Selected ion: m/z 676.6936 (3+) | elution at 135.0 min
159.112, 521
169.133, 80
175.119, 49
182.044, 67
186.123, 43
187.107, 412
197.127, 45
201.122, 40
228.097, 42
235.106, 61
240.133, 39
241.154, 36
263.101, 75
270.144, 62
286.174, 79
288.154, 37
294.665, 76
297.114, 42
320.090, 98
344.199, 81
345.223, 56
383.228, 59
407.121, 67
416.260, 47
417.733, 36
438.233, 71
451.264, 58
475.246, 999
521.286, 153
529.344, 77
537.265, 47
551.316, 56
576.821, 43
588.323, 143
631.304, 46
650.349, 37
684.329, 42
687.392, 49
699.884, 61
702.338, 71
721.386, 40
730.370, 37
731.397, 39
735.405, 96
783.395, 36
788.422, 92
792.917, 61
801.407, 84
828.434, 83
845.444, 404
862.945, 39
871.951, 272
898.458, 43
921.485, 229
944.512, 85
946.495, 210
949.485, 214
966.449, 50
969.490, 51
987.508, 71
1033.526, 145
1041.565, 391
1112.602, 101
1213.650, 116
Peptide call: SVVSADAK(cam)TAPVGGSDLAGLR
How sure: probable
Molecular formula: C85H146N26O31; Calculated mass: 2027.0647 Da; Error: -2.8 ppm; Share of listed intensity explained: 53%; Bond coverage: 17 of 20; Precursor neutral mass: 2027.059 Da; Stretches of unproven order: S1-V2, S15-D16, G19-L20
Annotation: 159.112 (a2), 187.107 (b2), 845.444 (y9), 1041.565 (y11), 871.951 (y18++), 921.485 (y19++), 521.286 (y11++), 1213.650 (y13), 1112.602 (y12), 735.405 (y15++), 788.422 (y8), 944.512 (y10), 828.434 (y17++), 169.133 (internal-PV-CO), 286.174 (b3), 529.344 (y5), 987.508 (b10), 270.144 (internal-TAP), 699.884 (y14++), 792.917 (y16++), 345.223 (y3), 969.490 (b10-H2O), 175.119 (y1), 416.260 (y4), 197.127 (internal-PV), 898.458 (b9-H2O), 862.945 (y18-H2O++), 731.397 (y7)

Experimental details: Sample details: organism: Synechococcus; treatment: cyanophage infection. Peptides were produced with trypsin as the protease. MS instrument: Q Exactive | fragmentation: HCD.